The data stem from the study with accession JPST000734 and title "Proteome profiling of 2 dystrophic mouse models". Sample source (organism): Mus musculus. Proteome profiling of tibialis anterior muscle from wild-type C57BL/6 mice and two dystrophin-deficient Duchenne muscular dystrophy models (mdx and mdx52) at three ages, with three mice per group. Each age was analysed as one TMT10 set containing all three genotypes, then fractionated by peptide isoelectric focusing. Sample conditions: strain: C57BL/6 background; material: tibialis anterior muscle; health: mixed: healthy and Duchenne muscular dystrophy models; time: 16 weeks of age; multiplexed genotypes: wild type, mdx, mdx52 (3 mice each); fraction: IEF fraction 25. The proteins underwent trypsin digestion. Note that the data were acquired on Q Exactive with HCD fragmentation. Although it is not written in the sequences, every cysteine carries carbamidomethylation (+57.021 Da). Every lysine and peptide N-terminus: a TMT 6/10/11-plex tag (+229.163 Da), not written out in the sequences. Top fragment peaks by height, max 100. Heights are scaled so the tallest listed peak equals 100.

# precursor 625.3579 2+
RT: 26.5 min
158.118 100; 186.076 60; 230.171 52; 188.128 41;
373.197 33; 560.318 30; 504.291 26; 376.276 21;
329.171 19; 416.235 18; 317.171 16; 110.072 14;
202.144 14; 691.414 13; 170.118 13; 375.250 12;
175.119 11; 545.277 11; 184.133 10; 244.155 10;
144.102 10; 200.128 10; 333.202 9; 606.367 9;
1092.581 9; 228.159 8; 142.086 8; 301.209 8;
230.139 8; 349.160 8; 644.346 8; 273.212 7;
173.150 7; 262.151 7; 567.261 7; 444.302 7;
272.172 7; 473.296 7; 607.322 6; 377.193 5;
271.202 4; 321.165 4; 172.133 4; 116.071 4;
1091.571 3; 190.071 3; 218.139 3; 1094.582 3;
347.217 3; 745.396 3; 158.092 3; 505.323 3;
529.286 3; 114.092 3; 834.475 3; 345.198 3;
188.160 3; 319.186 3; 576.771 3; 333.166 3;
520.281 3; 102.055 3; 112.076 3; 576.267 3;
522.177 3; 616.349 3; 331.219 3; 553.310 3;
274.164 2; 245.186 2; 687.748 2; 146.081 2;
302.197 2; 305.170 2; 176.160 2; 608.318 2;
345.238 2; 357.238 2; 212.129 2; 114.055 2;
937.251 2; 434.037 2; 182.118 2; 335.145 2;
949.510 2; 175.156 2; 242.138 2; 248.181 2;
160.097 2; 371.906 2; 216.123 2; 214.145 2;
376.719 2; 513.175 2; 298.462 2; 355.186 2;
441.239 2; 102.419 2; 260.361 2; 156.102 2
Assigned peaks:
y1 +K: 376.276
y2 +E: 505.323
y3 +T: 606.367
y5 +EV: 834.475
y6 +D: 949.510
b1 +A: 301.209
b2 +D: 416.235
b3 +E: 545.277
b4 +V: 644.346
b5 +T: 745.396
a1: 273.212
p-H2O++: 616.349
E immonium: 102.055
whole tag: 230.171
Match: ADEVTEK (0.90)
Mods: only the fixed ones
Monoisotopic mass: 1248.6967 Da
Share of listed intensity explained: 18%
Cleavages seen: 6 of 6
Protein match: Caveolin-1 (Cav1, P49817)
Residues: 33-39
Order not shown by the fragments: none